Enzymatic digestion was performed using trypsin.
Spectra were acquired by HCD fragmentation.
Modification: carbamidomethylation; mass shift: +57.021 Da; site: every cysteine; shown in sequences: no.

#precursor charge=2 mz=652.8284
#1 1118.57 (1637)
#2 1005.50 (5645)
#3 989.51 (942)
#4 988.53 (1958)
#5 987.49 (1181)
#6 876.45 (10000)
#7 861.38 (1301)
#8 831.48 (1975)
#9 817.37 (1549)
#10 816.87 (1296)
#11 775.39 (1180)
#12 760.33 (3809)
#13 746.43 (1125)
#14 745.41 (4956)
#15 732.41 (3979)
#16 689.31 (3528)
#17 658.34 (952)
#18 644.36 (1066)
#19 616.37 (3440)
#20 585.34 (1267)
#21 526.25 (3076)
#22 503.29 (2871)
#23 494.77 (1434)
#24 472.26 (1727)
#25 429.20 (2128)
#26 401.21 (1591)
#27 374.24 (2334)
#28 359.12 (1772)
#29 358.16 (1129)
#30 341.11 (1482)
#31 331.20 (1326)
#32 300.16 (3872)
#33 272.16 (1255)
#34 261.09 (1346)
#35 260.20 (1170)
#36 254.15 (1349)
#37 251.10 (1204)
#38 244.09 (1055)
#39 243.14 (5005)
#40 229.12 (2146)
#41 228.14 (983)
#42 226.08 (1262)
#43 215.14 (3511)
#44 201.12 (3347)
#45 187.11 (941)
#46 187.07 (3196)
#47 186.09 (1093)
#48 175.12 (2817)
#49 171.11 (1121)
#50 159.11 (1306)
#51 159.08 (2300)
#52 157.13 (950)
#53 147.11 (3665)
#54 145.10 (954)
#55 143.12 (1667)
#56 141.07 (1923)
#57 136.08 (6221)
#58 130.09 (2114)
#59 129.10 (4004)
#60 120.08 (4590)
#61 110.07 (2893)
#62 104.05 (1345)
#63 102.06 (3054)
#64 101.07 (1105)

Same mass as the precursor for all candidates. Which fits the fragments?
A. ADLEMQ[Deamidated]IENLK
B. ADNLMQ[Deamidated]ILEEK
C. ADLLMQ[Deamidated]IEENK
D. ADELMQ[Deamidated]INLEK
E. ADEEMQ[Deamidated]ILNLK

Answer: A
Compare the matched b and y ions: 12 for A, 3 for B, 5 for C, 8 for D and 5 for E.

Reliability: 0.99
Peak assignments: 147.11: y1 +K, 260.20: y2 +L, 374.24: y3 +N, 503.29: y4 +E, 616.37: y5 +I, 745.41: y6 +Q[Deamidated], 876.45: y7 +M, 1005.50: y8 +E, 1118.57: y9 +L, 187.07: b2 +AD, 300.16: b3 +L, 429.20: b4 +E, 129.10: y1-H2O, 130.09: y1-NH3, 987.49: y8-H2O, 159.08: a2, 272.16: a3, 358.16: internal DLE, 102.06: E immonium, 104.05: M immonium